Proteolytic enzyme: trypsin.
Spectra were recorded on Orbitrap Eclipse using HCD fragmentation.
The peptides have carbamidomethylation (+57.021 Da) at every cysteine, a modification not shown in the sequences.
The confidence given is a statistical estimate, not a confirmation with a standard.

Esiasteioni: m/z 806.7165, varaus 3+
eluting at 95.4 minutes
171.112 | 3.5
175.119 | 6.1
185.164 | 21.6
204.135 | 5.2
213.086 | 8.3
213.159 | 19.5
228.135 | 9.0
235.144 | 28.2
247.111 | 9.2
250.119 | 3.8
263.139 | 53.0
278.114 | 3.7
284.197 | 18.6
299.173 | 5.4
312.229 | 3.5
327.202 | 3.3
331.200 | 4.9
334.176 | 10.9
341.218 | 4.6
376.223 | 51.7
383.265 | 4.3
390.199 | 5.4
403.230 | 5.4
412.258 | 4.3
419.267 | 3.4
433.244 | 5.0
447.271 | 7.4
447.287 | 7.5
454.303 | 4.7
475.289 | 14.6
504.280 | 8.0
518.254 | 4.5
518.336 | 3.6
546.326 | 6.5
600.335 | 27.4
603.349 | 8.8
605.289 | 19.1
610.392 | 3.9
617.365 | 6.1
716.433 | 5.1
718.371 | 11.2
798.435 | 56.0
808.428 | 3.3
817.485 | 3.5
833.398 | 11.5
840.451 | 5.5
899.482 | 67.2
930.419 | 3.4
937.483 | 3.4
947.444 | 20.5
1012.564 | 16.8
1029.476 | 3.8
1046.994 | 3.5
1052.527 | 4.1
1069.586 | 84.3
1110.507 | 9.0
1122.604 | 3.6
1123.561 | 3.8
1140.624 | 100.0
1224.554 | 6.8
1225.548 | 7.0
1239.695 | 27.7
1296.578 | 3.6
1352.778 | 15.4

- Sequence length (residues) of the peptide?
  Its length is 22 residues.

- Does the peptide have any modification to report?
  Nope.

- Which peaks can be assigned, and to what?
  y1 = 175.119 | a2 = 185.164 | b2 = 213.159 | b3 = 284.197 | y3 = 403.230 | y4 = 518.254 | y5 = 605.289 | b6 = 610.392 | y6 = 718.371 | y7 = 833.398 | b8 = 840.451 | y8-NH3 = 930.419 | y8 = 947.444 | b10 = 1052.527 | y9 = 1110.507 | b11 = 1123.561 | y10 = 1224.554 | y10+i = 1225.548

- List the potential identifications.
  VIAINVDDPDAANYNDISDVER - confident

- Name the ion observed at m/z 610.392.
  m/z 610.392 is labelled b6, which refers to the first 6 residues (VIAINV), charge 1+.